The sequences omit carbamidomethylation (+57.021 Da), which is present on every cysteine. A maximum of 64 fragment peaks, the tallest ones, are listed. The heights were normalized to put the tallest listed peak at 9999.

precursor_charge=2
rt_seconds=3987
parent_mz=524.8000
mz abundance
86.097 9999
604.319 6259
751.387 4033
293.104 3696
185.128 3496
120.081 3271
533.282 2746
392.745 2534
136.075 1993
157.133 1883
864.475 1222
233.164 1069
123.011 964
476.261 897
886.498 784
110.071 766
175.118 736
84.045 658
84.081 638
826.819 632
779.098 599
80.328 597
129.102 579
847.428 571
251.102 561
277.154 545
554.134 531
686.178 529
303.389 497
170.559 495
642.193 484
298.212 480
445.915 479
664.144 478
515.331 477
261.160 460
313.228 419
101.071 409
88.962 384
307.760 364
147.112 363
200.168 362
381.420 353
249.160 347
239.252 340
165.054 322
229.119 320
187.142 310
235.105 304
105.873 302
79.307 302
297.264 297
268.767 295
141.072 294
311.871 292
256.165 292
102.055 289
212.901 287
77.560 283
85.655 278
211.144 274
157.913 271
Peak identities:
- 86.097: imm(L/I)
- 120.081: imm(F)
- 157.133: a2
- 175.118: y1
- 185.128: b2
- 233.164: internal LF-CO
- 261.160: internal LF
- 298.212: b3
- 476.261: y4
- 533.282: y5
- 604.319: y6
- 751.387: y7
- 864.475: y8
Match: LALFAGPFGR
ID confidence: very high, 99%
Next best: none
Modified residues: none
Formula: C51H77N13O11
Theoretical neutral mass: 1047.5866 Da
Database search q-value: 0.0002
Protein: Dimethylargininase (A0A5K4F1Q9)
Species: Schistosoma mansoni
Order taken from the database: L1-A2, P7-G9

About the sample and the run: Sampled organism(s): Schistosoma mansoni. Experimental condition: material: esophageal fragment of adult worm; time: adult, 45 days after mouse infection. Peptides were generated by digestion with trypsin. Tandem mass spectra were obtained on Q Exactive HF.